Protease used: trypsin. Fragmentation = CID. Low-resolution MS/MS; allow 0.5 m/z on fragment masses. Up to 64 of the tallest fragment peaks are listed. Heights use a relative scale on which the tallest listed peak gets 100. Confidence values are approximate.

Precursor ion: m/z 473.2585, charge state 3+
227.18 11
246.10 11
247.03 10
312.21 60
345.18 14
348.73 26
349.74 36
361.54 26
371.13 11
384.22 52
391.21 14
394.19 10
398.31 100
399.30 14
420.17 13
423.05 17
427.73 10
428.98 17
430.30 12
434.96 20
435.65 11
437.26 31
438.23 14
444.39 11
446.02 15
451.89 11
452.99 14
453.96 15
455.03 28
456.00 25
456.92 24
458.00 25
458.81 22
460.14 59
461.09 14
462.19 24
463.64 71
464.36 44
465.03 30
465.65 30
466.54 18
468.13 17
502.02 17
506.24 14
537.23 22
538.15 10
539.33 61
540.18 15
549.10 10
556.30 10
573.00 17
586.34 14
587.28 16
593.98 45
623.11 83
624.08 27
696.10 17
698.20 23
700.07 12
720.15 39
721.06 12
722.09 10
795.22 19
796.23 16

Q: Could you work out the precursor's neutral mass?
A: Mass (neutral) 1416.754 Da, computed as (m/z − 1.00728) × 3.

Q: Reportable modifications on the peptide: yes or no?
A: Modifications to report: none.

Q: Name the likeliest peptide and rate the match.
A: GAHGIIFVYDVAR
Probability: 99%

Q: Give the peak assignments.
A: 398.31 = b8++; 312.21 = y5++; 460.14 = y4+; 348.73 = b7++; 537.23 = b10++; 345.18 = y3+; 461.09 = y4+ 13C; 246.10 = y2+

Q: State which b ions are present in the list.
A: b7, b8 and b10.